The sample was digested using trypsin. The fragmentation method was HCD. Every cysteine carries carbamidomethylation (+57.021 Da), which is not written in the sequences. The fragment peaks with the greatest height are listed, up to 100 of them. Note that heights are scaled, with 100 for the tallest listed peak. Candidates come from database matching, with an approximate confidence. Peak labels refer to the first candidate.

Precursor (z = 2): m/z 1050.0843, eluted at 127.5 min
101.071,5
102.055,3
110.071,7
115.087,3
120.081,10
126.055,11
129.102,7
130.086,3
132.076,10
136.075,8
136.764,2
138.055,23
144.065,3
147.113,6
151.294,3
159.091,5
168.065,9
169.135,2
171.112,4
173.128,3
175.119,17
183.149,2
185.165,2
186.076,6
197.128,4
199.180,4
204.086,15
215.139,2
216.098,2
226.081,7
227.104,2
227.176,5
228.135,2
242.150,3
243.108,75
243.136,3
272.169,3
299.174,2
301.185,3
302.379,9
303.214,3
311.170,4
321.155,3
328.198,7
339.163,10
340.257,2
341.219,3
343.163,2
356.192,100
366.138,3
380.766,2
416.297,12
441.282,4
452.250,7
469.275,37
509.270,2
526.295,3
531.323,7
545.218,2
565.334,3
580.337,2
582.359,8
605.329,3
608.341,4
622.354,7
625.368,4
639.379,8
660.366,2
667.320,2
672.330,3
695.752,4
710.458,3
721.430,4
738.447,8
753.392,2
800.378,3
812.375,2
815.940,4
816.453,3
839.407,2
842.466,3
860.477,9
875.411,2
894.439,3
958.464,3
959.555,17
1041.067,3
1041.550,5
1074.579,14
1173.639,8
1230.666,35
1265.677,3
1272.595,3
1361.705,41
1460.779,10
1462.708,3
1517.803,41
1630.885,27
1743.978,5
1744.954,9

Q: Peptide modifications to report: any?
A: No, none.

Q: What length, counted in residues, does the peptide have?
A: 19 residues long.

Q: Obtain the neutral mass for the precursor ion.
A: It comes to 2098.154 Da, via (m/z − 1.00728) × 2.

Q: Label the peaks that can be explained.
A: 175.12: y1+ +R, 303.21: y2+ +K, 416.30: y3+ +I, 531.32: y4+ +D, 660.37: y5+ +E, 860.48: y7+ +SL, 959.56: y8+ +V, 1074.58: y9+ +D, 1173.64: y10+ +V, 1230.67: y11+ +G, 1361.71: y12+ +M, 1460.78: y13+ +V, 1517.80: y14+ +G, 1630.89: y15+ +L, 815.94: y15++, 1743.98: y16+ +I, 243.11: b2+ +NQ, 356.19: b3+ +L, 469.28: b4+ +I, 582.36: b5+ +L, 639.38: b6+ +G, 738.45: b7+ +V, 842.47: y7-H2O+, 226.08: b2-NH3+, 339.16: b3-NH3+, 452.25: b4-NH3+, 565.33: b5-NH3+, 622.35: b6-NH3+, 721.43: b7-NH3+, 328.20: a3+, 441.28: a4+, 710.46: a7+, 1041.07: p-H2O++, 1041.55: p-NH3++, 171.11: int. LG, 199.18: int. LI-CO, 215.14: int. LE-CO, 227.18: int. LI, 242.15: int. QL, 243.14: int. LE, 340.26: int. LIL, 101.07: imm Q, 102.06: imm E, 816.45: y15++ isotope, 1744.95: y16+ isotope

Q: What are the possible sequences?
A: NQLILGVMGVDVSLEDIKR
Estimated probability: 99%

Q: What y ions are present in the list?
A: y1, y2, y3, y4, y5, y7, y8, y9, y10, y11, y12, y13, y14, y15 and y16.

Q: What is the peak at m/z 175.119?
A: At m/z 175.119 the ion is y1+, which denotes the last residue (R), charge 1+.